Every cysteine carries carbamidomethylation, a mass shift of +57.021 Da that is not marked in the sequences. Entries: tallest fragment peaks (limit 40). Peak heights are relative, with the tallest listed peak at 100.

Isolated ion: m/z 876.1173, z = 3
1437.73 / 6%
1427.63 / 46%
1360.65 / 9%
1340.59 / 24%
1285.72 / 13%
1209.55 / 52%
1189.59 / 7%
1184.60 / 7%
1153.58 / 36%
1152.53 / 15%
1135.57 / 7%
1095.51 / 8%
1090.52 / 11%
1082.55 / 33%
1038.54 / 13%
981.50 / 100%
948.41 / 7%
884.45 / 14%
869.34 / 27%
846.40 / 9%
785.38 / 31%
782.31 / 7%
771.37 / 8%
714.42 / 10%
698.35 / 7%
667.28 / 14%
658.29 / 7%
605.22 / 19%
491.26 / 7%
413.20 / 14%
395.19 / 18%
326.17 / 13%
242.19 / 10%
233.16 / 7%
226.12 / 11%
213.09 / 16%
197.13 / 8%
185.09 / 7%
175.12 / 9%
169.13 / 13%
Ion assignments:
mz,ion
981.50,y9
1153.58,y11
1082.55,y10
785.38,y7
605.22,int PYNDD
213.09,int DP
884.45,y8
169.13,int PV-28
1090.52,b9
242.19,b2
175.12,y1
846.40,b7
1360.65,b12
197.13,int PV
698.35,y6
185.09,int DP-28
1135.57,y11-18
491.26,y9^2+
1189.59,b10
1437.73,y14
Assignment: IKPYNDDPFVGNLATPVSTSSFTR (confidence 0.99)
Mods: none; Chemical formula: C118H180N30O38; Monoisotopic mass: 2625.3075 Da; Backbone bonds with an ion: 12 of 23; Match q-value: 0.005; Neutral mass: 2625.330 Da; Termini: one end was not made by the enzyme; Residues whose order the peaks leave open: I1-K2, P3-D7, P8-F9, G11-N12, T19-T23

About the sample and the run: enzyme=trypsin. Data were collected on Q Exactive.